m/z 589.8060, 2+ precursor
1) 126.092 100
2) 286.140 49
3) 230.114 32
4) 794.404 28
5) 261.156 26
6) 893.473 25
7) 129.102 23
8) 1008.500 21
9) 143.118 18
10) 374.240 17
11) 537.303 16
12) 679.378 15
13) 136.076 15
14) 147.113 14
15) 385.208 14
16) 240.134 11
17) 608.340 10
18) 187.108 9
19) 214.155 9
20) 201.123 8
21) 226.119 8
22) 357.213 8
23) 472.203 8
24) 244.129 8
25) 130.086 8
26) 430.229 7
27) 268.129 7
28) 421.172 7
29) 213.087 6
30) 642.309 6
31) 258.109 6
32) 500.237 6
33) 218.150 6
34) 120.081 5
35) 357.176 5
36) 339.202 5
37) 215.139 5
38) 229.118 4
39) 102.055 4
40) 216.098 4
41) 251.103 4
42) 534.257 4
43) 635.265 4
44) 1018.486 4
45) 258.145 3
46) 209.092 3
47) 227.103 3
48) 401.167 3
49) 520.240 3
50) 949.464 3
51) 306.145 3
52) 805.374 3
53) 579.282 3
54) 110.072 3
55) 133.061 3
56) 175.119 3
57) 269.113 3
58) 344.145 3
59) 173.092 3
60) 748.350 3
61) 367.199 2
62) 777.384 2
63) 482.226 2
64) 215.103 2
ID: (ac)-KDVDAAYLNK
Match confidence: confident, 99%
Calculated mass: 1177.5979 Da
Intensity explained: 59%
Organism: Homo sapiens
Order not fixed by the main ion series: none
Assigned peaks:
1) 126.092 100 = unassigned
2) 286.140 49 = b2
3) 230.114 32 = unassigned
4) 794.404 28 = y7
5) 261.156 26 = y2
6) 893.473 25 = y8
7) 129.102 23 = y1-H2O
8) 1008.500 21 = y9
9) 143.118 18 = a1
10) 374.240 17 = y3
11) 537.303 16 = y4
12) 679.378 15 = y6
13) 136.076 15 = imm(Y)
14) 147.113 14 = y1
15) 385.208 14 = b3
16) 240.134 11 = unassigned
17) 608.340 10 = y5
18) 187.108 9 = int. DV-CO
19) 214.155 9 = unassigned
20) 201.123 8 = unassigned
21) 226.119 8 = unassigned
22) 357.213 8 = a3
23) 472.203 8 = unassigned
24) 244.129 8 = y2-NH3
25) 130.086 8 = y1-NH3
26) 430.229 7 = unassigned
27) 268.129 7 = b2-H2O
28) 421.172 7 = int. DAAY
29) 213.087 6 = unassigned
30) 642.309 6 = b6
31) 258.109 6 = int. DAA
32) 500.237 6 = b4
33) 218.150 6 = unassigned
34) 120.081 5 = unassigned
35) 357.176 5 = int. VDAA
36) 339.202 5 = unassigned
37) 215.139 5 = unassigned
38) 229.118 4 = unassigned
39) 102.055 4 = unassigned
40) 216.098 4 = unassigned
41) 251.103 4 = unassigned
42) 534.257 4 = unassigned
43) 635.265 4 = unassigned
44) 1018.486 4 = unassigned
45) 258.145 3 = a2
46) 209.092 3 = unassigned
47) 227.103 3 = unassigned
48) 401.167 3 = int. DVDA
49) 520.240 3 = unassigned
50) 949.464 3 = unassigned
51) 306.145 3 = int. AAY
52) 805.374 3 = b7
53) 579.282 3 = unassigned
54) 110.072 3 = unassigned
55) 133.061 3 = unassigned
56) 175.119 3 = unassigned
57) 269.113 3 = b2-NH3
58) 344.145 3 = unassigned
59) 173.092 3 = unassigned
60) 748.350 3 = unassigned
61) 367.199 2 = b3-H2O
62) 777.384 2 = y7-NH3
63) 482.226 2 = b4-H2O
64) 215.103 2 = int. DV
Looks chimeric with: VEDYQLPDAK [z=2] - y2 218.150, b2 229.118, b3 344.145, y4 430.229, b5 635.265, b6 748.350, y8 949.464

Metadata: The sample derives from Homo sapiens. Recorded for this sample: material: saliva; clinical group: healthy; fraction: 6. Proteins were digested with trypsin. The spectra were recorded with HCD fragmentation.